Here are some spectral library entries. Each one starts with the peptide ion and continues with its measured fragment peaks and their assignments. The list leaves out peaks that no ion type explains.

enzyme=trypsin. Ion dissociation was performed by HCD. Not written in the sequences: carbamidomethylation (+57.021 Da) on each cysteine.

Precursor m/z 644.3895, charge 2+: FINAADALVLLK
147.113 <16> "y1"
158.094 <12> "int NA-CO"
186.089 <10> "int NA"
233.165 <100> "a2"
260.199 <8> "y2"
261.160 <17> "b2"
300.155 <6> "int DAL"
373.281 <10> "y3"
375.205 <11> "b3"
472.348 <7> "y4"
585.434 <6> "y5"
656.469 <9> "y6"
771.500 <10> "y7"
842.532 <22> "y8"
913.570 <14> "y9"
1010.594 <10> "y10-NH3"
1027.617 <39> "y10"
Confidence: secure, 99%

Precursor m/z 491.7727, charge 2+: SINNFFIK
120.081 <28> "Imm-F"
129.102 <19> "y1-H2O"
130.087 <14> "y1-NH3"
147.113 <18> "y1"
173.129 <100> "a2"
201.124 <17> "b2"
229.093 <11> "int NN"
260.197 <6> "y2"
376.163 <17> "int NNF"
407.265 <8> "y3"
523.229 <6> "int NNFF"
668.379 <6> "y5"
782.421 <26> "y6"
Confidence: secure, 99%